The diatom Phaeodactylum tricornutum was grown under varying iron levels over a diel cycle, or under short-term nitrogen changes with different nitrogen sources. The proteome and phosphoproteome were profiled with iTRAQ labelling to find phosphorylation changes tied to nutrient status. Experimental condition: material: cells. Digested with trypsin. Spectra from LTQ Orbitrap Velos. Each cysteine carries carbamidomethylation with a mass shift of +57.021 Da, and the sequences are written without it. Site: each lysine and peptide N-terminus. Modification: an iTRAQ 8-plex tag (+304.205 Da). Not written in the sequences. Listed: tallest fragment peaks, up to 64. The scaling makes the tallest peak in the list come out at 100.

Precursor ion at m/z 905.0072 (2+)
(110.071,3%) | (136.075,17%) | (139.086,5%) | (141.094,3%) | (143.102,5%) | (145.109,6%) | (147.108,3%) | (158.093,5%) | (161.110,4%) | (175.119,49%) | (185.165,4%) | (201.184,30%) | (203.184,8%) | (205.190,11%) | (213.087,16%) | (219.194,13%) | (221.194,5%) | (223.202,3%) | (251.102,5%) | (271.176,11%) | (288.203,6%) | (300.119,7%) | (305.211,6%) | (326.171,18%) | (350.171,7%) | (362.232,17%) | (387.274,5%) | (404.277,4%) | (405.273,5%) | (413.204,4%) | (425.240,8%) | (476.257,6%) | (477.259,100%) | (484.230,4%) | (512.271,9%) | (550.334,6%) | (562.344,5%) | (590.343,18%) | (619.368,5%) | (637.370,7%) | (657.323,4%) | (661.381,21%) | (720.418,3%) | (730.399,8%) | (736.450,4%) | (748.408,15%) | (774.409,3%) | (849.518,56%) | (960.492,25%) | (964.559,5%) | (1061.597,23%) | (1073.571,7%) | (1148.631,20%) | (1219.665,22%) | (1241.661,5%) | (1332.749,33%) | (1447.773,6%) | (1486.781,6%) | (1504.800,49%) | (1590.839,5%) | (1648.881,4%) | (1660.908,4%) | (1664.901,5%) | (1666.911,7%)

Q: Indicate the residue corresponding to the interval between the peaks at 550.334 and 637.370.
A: Delta = 87.036; match: serine (S) (residue mass 87.032).

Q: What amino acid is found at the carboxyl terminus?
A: R (arginine).

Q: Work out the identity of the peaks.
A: y1 +R = 175.12; y2 +L = 288.20; y3 +V = 387.27; y4 +Y = 550.33; y5 +S = 637.37; y7 +LV = 849.52; y9 +PD = 1061.60; y10 +S = 1148.63; y11 +A = 1219.67; y12 +I = 1332.75; y13 +D = 1447.77; b1 +G = 362.23; b2 +D = 477.26; b3 +I = 590.34; b4 +A = 661.38; b5 +S = 748.41; b7 +PD = 960.49; b8 +L = 1073.57; y1-NH3 = 158.09; y2-NH3 = 271.18; b5-H2O = 730.40; b10-H2O = 1241.66; a3 = 562.34; a5 = 720.42; int(PD) = 213.09; int(SY) = 251.10; int(SPD) = 300.12; int(PDL) = 326.17; int(VSY) = 350.17; int(SPDL) = 413.20; int(PDLV) = 425.24; int(PDLVS) = 512.27; immonium Y = 136.08; intact tag = 305.21

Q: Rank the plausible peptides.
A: GDIASPDLVSYVLR (99%)

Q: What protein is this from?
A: NAD(P)-binding domain-containing protein (PHATRDRAFT_47152, B7G2N7), residues 138 to 151.